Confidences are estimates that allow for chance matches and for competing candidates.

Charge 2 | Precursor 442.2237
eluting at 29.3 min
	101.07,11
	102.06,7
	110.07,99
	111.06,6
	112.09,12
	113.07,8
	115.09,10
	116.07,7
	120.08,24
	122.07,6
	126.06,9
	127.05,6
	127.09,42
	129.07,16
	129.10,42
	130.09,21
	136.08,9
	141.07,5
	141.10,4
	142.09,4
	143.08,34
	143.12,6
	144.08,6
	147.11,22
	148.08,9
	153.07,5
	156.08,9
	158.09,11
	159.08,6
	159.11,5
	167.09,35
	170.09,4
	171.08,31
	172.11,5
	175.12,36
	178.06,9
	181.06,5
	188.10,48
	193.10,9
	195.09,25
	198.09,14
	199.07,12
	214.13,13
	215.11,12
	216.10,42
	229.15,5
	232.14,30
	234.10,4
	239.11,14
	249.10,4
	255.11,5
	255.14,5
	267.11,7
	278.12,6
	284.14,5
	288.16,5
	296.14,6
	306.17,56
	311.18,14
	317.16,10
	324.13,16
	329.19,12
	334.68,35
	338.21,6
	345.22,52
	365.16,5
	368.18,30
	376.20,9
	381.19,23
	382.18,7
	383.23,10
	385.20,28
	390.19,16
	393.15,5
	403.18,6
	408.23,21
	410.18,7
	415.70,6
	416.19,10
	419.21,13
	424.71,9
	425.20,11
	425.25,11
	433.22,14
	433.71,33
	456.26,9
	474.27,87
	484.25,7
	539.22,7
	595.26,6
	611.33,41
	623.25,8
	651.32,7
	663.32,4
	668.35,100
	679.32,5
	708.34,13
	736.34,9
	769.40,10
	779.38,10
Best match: NTGHEIGR, probability 99%
Modified residues: none
Chemical formula: C35H58N14O13
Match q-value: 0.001
Protein: Dermokine (DMKN, Q6E0U4)
Position in protein: 108-115
Measured neutral mass: 882.433 Da
Cleavage: one end was not made by the enzyme
Ion assignments: 175.12 (y(1)), 232.14 (y(2)), 345.22 (y(3)), 474.27 (y(4)), 611.33 (y(5)), 306.17 (y(5)(2+)), 668.35 (y(6)), 334.68 (y(6)(2+)), 769.40 (y(7)), 385.20 (y(7)(2+)), 216.10 (b(2)), 410.18 (b(4)), 539.22 (b(5)), 158.09 (y(1)-17), 214.13 (y(2)-18), 215.11 (y(2)-17), 456.26 (y(4)-18), 651.32 (y(6)-17), 376.20 (y(7)-18(2+)), 198.09 (b(2)-18), 199.07 (b(2)-17), 255.11 (b(3)-18), 393.15 (b(4)-17), 188.10 (a(2)), 382.18 (a(4)), 433.22 (precursor-18(2+)), 433.71 (precursor-17(2+)), 141.07 (internal TG-18), 159.08 (internal TG), 167.09 (internal GH-28), 195.09 (internal GH), 239.11 (internal HE-28), 249.10 (internal HE-18), 267.11 (internal HE), 278.12 (internal TGH-18), 296.14 (internal TGH), 324.13 (internal GHE), 102.06 (imm(E)), 110.07 (imm(H)), 112.09 (imm(R-17))

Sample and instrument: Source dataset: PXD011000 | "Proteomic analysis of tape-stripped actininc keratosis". The sample was sourced from Homo sapiens. Tape-stripped stratum corneum; RapiGest extraction with sonication and heating, TCEP reduction, iodoacetamide alkylation, trypsin digestion, Oasis HLB desalting; label-free LC-MS/MS on Q Exactive. Conditions of this sample: material: skin stratum corneum (tape strip); clinical group: actinic keratosis lesion. Digestion protease: trypsin. For these measurements the instrument was Q Exactive and fragmentation was done by HCD.